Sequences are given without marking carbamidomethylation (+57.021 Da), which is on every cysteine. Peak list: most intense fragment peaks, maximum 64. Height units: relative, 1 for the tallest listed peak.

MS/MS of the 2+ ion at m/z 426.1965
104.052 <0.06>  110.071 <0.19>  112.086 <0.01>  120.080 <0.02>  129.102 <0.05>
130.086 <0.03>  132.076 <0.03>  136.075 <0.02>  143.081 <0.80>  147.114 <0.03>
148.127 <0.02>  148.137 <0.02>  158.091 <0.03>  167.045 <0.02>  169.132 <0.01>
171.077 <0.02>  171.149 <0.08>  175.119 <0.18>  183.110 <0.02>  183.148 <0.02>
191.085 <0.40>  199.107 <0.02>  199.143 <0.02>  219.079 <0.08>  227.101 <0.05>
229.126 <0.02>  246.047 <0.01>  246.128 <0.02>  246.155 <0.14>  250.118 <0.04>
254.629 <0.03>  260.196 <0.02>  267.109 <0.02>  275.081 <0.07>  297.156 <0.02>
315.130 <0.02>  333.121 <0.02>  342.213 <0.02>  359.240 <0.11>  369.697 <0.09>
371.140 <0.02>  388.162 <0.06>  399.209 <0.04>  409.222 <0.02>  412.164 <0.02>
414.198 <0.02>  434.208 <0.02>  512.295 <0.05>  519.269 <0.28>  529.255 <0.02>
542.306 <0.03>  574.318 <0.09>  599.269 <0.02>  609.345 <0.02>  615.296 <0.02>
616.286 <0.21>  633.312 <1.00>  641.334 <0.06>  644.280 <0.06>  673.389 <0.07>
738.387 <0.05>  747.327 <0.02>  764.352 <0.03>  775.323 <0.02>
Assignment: SMNCLAR [confident, 99%]
Explained intensity: 54%
Observed mass: 850.378 Da
Fragment assignments:
  104.052 imm. M
  112.086 imm. R-NH3
  158.091 y1-NH3+
  175.119 y1+
  191.085 a2+
  219.079 b2+
  229.126 y2-NH3+
  246.155 y2+
  275.081 internal NC
  333.121 b3+
  342.213 y3-NH3+
  359.240 y3+
  388.162 internal NCL
  519.269 y4+
  616.286 y5-NH3+
  633.312 y5+
  747.327 y6-NH3+
  764.352 y6+

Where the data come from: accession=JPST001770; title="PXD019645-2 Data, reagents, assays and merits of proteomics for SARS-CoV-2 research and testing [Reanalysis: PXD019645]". Protease used: trypsin. Acquisition was done on Orbitrap Fusion Lumos.